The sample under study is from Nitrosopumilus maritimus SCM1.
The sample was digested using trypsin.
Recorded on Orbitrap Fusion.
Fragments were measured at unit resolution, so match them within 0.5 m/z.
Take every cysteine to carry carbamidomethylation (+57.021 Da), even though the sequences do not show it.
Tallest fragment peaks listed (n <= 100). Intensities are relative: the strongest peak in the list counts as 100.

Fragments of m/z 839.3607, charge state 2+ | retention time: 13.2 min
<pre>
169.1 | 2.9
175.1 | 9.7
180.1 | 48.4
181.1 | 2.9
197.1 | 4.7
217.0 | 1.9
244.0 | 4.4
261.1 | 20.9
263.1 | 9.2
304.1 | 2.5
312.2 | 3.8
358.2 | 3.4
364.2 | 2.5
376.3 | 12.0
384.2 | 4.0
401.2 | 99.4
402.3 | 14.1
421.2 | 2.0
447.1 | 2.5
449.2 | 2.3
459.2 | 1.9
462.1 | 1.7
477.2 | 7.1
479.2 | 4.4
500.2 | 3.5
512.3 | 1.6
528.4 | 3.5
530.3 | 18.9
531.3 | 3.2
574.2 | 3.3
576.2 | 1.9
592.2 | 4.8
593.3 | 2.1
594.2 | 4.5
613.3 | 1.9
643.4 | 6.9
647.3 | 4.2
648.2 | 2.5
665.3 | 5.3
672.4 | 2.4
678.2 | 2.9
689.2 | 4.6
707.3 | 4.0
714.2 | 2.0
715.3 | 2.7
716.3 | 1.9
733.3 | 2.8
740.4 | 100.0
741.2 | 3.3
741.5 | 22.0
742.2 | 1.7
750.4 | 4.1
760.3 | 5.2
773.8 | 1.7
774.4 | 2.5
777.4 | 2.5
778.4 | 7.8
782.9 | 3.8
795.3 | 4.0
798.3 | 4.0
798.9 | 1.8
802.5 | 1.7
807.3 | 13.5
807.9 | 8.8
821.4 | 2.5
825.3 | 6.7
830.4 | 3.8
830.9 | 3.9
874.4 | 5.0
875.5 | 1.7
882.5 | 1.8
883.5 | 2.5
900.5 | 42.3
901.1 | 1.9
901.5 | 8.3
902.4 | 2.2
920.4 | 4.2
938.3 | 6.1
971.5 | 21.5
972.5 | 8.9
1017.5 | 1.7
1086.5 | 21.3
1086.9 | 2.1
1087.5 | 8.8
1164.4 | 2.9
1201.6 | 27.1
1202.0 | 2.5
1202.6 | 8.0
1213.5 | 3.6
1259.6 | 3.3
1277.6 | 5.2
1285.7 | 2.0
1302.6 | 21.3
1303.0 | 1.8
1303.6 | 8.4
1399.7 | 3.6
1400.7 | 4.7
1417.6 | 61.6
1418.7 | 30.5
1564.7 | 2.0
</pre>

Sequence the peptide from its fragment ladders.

A neutral mass of 1676.707 Da follows from the precursor at m/z 839.3607 with charge 2+.

y series read C-terminus first; origin at water plus a proton (19.018):
y1 175.1: +156.1 = R
y2 304.1: +129.0 = E
y3 401.2: +97.1 = P
y4 530.3: +129.1 = E
y5 643.4: +113.1 = L/I
y6 740.4: +97.0 = P
y7 900.5: +160.1 = C(+57.02)
y8 971.5: +71.0 = A
y9 1086.5: +115.0 = D
y10 1201.6: +115.1 = D
y11 1302.6: +101.0 = T
y12 1417.6: +115.0 = D
Intact peptide (MH+) less the final y ion: 260.1 = a gap that could be E + M, or F + L/I, or L/I + M(+15.99), or P + Y

b fragments, read from the N-terminus, starting with one proton (1.007):
b2 261.1: +260.1 = a gap that could be E + M, or F + L/I, or L/I + M(+15.99), or P + Y
b3 376.3: +115.2 = D
b4 477.2: +100.9 = T
b5 592.2: +115.0 = D
b6 707.3: +115.1 = D
b7 778.4: +71.1 = A
b8 938.3: +159.9 = C(+57.02)
b ion 1277.6: +339.3 = a gap (residues unknown)
The whole peptide (MH+ - H2O) lies 382.1 above the last b ion, matching a gap (residues unknown)

Partial sequence: <gap 260.1>DTDDACPLEPER. L stands for leucine or isoleucine, which have the same mass.

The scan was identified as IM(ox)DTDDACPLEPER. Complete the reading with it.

IM(ox) weighs 260.119, for the gap of 260.1.
Peptide mass: 1676.702 Da (calculated).

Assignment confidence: near certain, 99%
Fragment ions: y1 (175.1); b2 (261.1); y2 (304.1); b3-H2O (358.2); b3 (376.3); y3-NH3 (384.2); y3 (401.2); y3+i (402.3); a4 (449.2); b4-H2O (459.2); b4 (477.2); y4-H2O (512.3); y4 (530.3); y4+i (531.3); b5-H2O (574.2); b5 (592.2); b5+i (593.3); y5 (643.4); b6-H2O (689.2); b6 (707.3); y6 (740.4); a7 (750.4); b7-H2O (760.3); b7 (778.4); y13^2 (782.9); parent-H2O^2 (830.4); y7-H2O (882.5); y7-NH3 (883.5); y7 (900.5); b8-H2O (920.4); b8 (938.3); y8 (971.5); y8+i (972.5); y9 (1086.5); y10 (1201.6); b11-H2O (1259.6); b11 (1277.6); y11-NH3 (1285.7); y11 (1302.6); y12-H2O (1399.7); y12-NH3 (1400.7); y12 (1417.6); y12+i (1418.7)